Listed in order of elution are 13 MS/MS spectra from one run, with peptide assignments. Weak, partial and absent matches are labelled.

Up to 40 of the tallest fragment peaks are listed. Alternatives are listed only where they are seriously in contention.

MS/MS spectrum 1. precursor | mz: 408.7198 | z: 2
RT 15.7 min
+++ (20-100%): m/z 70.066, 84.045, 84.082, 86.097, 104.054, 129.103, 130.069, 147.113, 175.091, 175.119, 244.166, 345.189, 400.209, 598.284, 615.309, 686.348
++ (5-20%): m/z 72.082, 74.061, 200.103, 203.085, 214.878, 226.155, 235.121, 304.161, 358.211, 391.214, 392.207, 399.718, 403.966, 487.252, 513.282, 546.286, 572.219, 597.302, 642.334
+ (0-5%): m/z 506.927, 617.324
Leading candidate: unassigned

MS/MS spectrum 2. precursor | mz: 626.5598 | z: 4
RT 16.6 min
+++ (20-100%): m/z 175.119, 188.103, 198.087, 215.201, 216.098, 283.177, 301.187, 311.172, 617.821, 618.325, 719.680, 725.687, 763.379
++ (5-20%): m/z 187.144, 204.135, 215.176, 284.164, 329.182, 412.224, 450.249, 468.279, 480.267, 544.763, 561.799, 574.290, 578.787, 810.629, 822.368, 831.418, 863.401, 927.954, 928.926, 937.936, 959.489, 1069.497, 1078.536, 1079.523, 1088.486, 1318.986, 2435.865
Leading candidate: NTLPSHKEQDHEQKEGSKEPGK
Confidence: highly likely, 90%
Also possible: none
Modifications: none
Bonds covered: 7 of 21
Peak assignments: 188.103 is a2, 198.087 is b2-H2O, 204.135 is y2, 216.098 is b2, 283.177 is y3-H2O, 284.164 is y3-NH3, 301.187 is y3, 311.172 is b3-H2O, 329.182 is b3, 412.224 is y4-H2O, 450.249 is int. PSHK, 480.267 is y9 2+, 725.687 is y19 3+, 763.379 is y20 3+, 831.418 is y8, 863.401 is y15 2+, 1079.523 is y19-NH3 2+

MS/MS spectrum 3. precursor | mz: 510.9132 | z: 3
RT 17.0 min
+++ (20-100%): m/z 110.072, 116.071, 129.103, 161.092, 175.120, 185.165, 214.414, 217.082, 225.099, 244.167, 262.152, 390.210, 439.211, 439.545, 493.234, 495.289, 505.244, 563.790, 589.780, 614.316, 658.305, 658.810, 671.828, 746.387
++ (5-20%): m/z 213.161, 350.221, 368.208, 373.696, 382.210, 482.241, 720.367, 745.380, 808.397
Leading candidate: STDTSQRHLDNTR
Confidence: highly likely, 95%
Also possible: none
Modifications: none
Bonds covered: 6 of 12
Peak assignments: 110.072 is immonium H, 161.092 is a2, 175.120 is y1, 390.210 is y3, 505.244 is y4, 563.790 is y9 2+, 614.316 is y10 2+, 671.828 is y11 2+

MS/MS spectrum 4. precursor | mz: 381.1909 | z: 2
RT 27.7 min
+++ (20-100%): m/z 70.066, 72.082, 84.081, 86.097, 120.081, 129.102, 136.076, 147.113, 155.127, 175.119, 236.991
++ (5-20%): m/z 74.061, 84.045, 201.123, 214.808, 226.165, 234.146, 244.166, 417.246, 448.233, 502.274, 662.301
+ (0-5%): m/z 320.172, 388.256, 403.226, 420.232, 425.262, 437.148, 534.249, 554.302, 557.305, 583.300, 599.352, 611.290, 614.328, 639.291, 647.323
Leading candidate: no reliable match

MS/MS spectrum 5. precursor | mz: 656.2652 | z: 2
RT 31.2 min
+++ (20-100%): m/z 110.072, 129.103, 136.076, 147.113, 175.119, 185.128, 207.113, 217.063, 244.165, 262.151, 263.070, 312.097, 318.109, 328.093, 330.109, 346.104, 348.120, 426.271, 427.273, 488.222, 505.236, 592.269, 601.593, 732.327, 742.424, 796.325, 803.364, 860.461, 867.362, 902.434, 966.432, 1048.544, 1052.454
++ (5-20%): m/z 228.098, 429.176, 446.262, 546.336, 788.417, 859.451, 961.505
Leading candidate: no confident match

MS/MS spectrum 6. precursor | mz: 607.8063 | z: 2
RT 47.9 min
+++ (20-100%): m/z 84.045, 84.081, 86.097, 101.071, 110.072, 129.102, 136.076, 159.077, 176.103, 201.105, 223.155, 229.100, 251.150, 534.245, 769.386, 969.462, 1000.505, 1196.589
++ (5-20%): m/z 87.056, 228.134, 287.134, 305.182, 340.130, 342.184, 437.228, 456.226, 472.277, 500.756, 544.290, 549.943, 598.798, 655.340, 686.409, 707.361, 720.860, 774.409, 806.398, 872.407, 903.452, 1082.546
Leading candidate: unidentified
Part of the spectrum fits: TGQPMINLYTDRETGK (3+), giving 159.077 is b2, 287.134 is b3, 305.182 is y3, 806.398 is y7, 969.462 is y8, 1082.546 is y9, 1196.589 is y10

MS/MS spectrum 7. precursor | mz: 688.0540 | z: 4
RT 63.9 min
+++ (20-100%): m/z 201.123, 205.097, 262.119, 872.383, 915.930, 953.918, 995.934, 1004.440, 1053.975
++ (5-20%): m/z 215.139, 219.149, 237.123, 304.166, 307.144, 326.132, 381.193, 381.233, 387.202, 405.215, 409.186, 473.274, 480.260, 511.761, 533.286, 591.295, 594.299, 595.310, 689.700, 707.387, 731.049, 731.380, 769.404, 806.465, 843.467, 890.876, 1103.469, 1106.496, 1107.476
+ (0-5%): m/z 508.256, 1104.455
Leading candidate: no peptide assigned

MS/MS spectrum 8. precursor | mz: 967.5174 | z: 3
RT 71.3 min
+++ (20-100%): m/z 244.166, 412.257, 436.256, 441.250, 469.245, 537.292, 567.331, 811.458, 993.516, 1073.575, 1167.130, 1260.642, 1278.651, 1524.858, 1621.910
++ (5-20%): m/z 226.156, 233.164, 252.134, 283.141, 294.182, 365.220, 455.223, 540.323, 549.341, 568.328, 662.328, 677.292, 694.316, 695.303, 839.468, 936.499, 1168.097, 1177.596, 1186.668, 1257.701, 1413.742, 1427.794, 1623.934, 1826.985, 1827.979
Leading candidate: [Gln->pyro-Glu]-QPLFVPANSGPSTPPGLALPHAEVQPAPK
Confidence: highly likely, 90%
Also possible: none
Modifications: cyclisation to pyroglutamate on the N-terminus
Bonds covered: 11 of 28
Peak assignments: 226.156 is y2-H2O, 244.166 is y2, 252.134 is int. PPG, 283.141 is int. PAN, 294.182 is a3, 365.220 is int. PPGL, 412.257 is y4, 436.256 is int. PPGLA, 441.250 is a4, 469.245 is b4, 537.292 is y10 2+, 549.341 is int. PPGLAL, 662.328 is int. PHAEVQ, 811.458 is y16 2+, 839.468 is y8, 1073.575 is y10, 1167.130 is y24 2+, 1186.668 is y11, 1257.701 is y12, 1427.794 is y14, 1524.858 is y15, 1621.910 is y16, 1827.979 is b19

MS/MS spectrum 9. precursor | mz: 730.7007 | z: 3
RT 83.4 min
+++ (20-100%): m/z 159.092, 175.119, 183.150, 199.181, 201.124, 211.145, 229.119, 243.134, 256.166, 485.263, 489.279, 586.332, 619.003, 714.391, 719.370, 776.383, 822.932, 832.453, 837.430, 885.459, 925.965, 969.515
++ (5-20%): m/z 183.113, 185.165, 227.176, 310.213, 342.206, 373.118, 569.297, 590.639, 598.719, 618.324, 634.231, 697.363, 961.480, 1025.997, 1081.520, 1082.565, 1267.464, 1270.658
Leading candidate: not identified
Part of the spectrum fits: AALLEVFQEAHEQSVGMLHLTESINR (4+), giving 175.119 is y1, 256.166 is b3, 489.279 is y4, 618.324 is y5, 719.370 is y6, 832.453 is y7, 969.515 is y8, 1270.658 is y11

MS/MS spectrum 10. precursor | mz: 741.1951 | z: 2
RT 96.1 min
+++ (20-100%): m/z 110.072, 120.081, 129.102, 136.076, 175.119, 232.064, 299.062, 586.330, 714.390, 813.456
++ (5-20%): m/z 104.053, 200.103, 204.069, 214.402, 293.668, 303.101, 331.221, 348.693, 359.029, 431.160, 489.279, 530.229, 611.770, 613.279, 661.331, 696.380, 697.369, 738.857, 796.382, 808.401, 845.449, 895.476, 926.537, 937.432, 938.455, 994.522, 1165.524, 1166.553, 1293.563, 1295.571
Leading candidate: no confident match

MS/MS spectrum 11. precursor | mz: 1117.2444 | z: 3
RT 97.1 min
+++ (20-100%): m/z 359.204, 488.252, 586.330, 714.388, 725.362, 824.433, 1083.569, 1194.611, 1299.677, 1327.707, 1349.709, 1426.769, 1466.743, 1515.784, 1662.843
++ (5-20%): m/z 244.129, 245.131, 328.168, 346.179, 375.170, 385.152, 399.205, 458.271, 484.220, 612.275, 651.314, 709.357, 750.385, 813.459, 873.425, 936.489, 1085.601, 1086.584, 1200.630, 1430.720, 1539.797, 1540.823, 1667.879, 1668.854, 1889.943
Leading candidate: no confident match

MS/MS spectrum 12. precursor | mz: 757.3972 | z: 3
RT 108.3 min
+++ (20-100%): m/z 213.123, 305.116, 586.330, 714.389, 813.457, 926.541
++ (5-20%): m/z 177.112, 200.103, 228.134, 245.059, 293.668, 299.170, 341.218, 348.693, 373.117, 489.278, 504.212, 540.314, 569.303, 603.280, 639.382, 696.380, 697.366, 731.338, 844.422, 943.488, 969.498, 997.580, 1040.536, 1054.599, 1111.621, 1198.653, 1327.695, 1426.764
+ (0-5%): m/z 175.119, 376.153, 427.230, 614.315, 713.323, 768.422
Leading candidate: no confident match

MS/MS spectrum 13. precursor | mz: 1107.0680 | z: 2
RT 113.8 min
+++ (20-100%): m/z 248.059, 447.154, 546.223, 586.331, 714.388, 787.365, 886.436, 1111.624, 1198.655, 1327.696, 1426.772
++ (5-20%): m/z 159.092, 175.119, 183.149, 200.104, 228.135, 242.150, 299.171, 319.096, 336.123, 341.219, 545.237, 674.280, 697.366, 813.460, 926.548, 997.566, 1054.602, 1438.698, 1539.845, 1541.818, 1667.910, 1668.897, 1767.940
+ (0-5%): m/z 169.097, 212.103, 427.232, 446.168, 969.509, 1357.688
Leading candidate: QVLGPEDLQR[Methyl]YLLEM[Oxidation]HLE
Confidence: more likely than not, 80%
Also possible: another sequence or form, less likely, 20%
Peak assignments: 228.135 is b2, 341.219 is b3, 545.237 is y4, 674.280 is y5, 787.365 is y6, 1426.772 is b12, 1539.845 is b13, 1668.897 is b14

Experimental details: Species of origin: Mus musculus. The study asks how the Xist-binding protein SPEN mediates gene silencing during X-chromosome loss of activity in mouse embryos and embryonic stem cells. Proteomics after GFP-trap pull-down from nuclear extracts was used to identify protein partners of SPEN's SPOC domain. Sample details: material: nuclear extract; extract: GFP-trap immunoprecipitate. The peptides come from proteins digested with trypsin. Fragmentation by HCD; spectra measured on Q Exactive HF-X.